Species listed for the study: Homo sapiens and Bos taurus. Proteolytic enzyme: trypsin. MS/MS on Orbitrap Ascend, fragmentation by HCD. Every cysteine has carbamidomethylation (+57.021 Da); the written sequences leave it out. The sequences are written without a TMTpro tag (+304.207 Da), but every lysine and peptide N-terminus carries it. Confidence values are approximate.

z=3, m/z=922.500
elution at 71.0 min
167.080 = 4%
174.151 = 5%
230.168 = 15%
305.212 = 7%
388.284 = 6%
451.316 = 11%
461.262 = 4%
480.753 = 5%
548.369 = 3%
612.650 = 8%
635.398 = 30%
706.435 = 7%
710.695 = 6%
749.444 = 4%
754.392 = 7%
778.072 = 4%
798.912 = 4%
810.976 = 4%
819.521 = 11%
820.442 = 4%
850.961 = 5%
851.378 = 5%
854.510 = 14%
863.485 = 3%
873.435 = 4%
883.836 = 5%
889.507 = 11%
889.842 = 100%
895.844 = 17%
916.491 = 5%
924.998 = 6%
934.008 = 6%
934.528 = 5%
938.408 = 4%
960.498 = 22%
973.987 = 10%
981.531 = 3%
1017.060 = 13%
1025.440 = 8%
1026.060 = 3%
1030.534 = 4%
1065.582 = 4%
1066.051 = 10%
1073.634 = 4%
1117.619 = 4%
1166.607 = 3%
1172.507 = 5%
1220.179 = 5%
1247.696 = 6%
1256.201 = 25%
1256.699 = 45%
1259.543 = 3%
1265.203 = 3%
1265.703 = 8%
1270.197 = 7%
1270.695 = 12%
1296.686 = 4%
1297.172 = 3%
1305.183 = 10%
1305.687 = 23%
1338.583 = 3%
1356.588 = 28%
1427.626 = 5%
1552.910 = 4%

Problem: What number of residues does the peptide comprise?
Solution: The peptide is 16 residues long.

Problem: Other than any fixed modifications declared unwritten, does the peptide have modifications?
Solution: Yes. Present: phosphorylation on S6.

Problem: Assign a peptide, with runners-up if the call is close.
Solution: ETERAS[+79.9663]PIKMDLAPSK 0.98

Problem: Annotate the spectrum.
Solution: 451.316 (y1), 635.398 (y3), 706.435 (y4), 819.521 (y5), 1065.582 (y7), 749.444 (y8++), 854.510 (y10++), 820.442 (b4), 850.961 (b9++), 973.987 (b11++), 1030.534 (b12++), 1066.051 (b13++), 960.498 (b6-H3PO4), 480.753 (b6-H3PO4++), 924.998 (b11-H3PO4++), 981.531 (b12-H3PO4++), 1017.060 (b13-H3PO4++), 889.842 (parent-H3PO4+++), 889.507 (PIKMD internal), 305.212 (whole tag)

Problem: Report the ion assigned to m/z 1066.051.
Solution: The annotation at m/z 1066.051 is b13++, which stands for the first 13 residues (ETERASPIKMDLA), charge 2+.

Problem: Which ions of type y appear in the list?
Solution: y1, y3, y4, y5, y7, y8 and y10.